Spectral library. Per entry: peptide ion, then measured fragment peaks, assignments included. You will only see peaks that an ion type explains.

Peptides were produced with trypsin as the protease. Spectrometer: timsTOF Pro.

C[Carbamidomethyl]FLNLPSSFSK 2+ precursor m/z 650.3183
280.107	26	a2
308.101	24	b2
375.200	7	int(FLN)
381.209	7	y3
421.183	14	b3
468.237	12	y4
518.201	12	b4-NH3
535.227	19	b4
555.275	9	y5
631.287	7	b5-NH3
634.317	7	y6-H2O
641.811	7	precursor-NH3²⁺
648.314	7	b5
652.324	100	y6
765.403	19	y7
879.452	38	y8
992.535	21	y9
Match probability: 99%

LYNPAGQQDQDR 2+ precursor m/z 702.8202
354.174	10	int(PAGQ)
391.190	9	b3
418.202	14	y3
429.169	6	int(GQQD)
499.209	7	y9-NH3²⁺
507.729	62	y9²⁺
508.228	63	y9²⁺+i
533.233	13	y4
564.749	24	y10²⁺
661.277	40	y5
694.312	6	precursor-NH3²⁺
772.326	9	y6-NH3
789.344	30	y6
846.357	90	y7
917.398	30	y8
1014.453	100	y9
1128.487	40	y10
Match probability: 99%

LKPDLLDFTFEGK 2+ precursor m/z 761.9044
242.184	8	b2
326.169	17	int(PDL)
439.247	6	int(PDLL)
480.241	10	y4
554.275	21	int(PDLLD)
581.283	6	y5
641.314	100	y11²⁺
680.427	4	b6
701.345	11	int(PDLLDF)
705.364	11	y12²⁺
728.357	14	y6
752.903	8	precursor-H2O²⁺
753.383	7	precursor-NH3²⁺
795.455	6	b7
843.377	38	y7
956.455	13	y8
1069.562	4	y9
1184.566	17	y10
1281.622	53	y11
Match probability: 99%

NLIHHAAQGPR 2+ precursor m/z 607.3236
228.131	12	b2
323.208	2	b3-H2O
341.214	3	b3
368.690	8	y7²⁺
428.710	2	y8-NH3²⁺
437.221	32	y8²⁺
440.217	2	y4-NH3
450.276	4	a4
457.244	11	y4
459.238	3	int(IHHA)
461.243	5	b4-NH3
478.269	12	b4
493.760	11	y9²⁺
528.282	17	y5
598.307	3	b5-NH3
598.319	4	precursor-H2O²⁺
598.810	16	precursor-NH3²⁺
599.315	59	y6
615.334	7	b5
686.357	11	b6
719.344	7	y7-NH3
736.375	100	y7
856.400	3	y8-NH3
873.435	62	y8
986.513	15	y9
Match probability: 99%